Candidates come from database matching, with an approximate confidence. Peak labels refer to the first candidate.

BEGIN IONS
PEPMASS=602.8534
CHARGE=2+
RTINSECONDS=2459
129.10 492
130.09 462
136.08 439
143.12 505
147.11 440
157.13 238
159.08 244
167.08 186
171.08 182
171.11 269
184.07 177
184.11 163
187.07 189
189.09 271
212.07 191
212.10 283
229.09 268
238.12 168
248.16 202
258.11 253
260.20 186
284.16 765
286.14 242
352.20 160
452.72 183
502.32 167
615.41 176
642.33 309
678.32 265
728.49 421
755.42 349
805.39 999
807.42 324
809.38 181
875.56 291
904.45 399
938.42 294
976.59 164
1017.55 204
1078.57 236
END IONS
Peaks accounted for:
- 147.11: y1 +K
- 260.20: y2 +L
- 502.32: y4 +EL
- 615.41: y5 +I
- 728.49: y6 +L
- 875.56: y7 +F
- 229.09: b2 +NN
- 129.10: y1-H2O
- 130.09: y1-NH3
- 212.07: b2-NH3
Possible sequences:
#1 NNTFLIELLK | almost certain, 99%
Chemical formula: C56H93N13O16 | Theoretical neutral mass: 1203.6863 Da | Matched intensity: 26% | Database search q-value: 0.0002 | Neutral mass: 1203.692 Da | Residues whose order the peaks leave open: E7-L8

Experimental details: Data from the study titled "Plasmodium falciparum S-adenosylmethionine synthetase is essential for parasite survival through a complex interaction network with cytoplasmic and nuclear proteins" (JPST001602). Recorded for this sample: organism: Plasmodium falciparum; strain: NF54; extract: streptavidin pull-down of biotinylated proteins; method: nanoLC-MS/MS Orbitrap Exploris 480 DDA positive mode. Cleaved with trypsin. The method of fragmentation was HCD.